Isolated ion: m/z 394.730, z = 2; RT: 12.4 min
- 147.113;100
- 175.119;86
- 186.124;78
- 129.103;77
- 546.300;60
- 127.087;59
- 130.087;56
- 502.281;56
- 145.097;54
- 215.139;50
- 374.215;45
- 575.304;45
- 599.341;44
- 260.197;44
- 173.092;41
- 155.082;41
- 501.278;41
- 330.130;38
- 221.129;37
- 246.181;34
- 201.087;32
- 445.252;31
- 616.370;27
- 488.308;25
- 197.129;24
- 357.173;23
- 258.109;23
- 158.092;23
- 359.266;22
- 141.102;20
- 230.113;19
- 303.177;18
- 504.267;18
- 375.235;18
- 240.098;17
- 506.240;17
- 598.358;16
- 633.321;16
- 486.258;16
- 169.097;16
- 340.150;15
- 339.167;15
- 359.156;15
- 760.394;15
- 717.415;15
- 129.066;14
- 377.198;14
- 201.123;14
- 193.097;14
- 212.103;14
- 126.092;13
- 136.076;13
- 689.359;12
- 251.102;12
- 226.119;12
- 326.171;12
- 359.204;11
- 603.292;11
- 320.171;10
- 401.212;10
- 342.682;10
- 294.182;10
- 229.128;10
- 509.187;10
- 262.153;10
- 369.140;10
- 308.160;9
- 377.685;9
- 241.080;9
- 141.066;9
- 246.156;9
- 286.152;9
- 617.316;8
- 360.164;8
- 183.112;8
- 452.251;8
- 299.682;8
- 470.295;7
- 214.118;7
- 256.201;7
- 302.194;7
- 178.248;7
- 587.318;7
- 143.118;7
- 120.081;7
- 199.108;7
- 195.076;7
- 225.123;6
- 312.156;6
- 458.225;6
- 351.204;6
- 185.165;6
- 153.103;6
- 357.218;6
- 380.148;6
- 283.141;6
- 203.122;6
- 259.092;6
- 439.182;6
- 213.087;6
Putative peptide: ATQEVLK
Confidence in the match: 0.99
Modifications: none
Calculated mass: 787.4440 Da
Bond coverage: 6 of 6
From protein: DUF4352 domain-containing protein (Moth_0486, Q2RL73)
Observed mass: 787.445 Da
Residues the ladder does not order: none
Labelled peaks: 147.113 (y1); 260.197 (y2); 359.266 (y3); 488.308 (y4); 616.370 (y5); 717.415 (y6); 173.092 (b2); 129.103 (y1-H2O); 130.087 (y1-NH3); 470.295 (y4-H2O); 598.358 (y5-H2O); 599.341 (y5-NH3); 299.682 (y5-H2O^2); 155.082 (b2-H2O); 283.141 (b3-H2O); 145.097 (a2); 359.156 (internal-TQE); 458.225 (internal-TQEV)
Looks chimeric with: EITAAGAR [z=2] - 175.119 (y1); 246.156 (y2); 303.177 (y3); 374.215 (y4); 445.252 (y5); 486.258 (b5); 546.300 (y6)

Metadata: Sample: Moorella thermoacetica ATCC 39073. Sample details: strain: ATCC 39073. The proteins were cleaved with trypsin. Spectra from Orbitrap Fusion Lumos, fragmentation method HCD.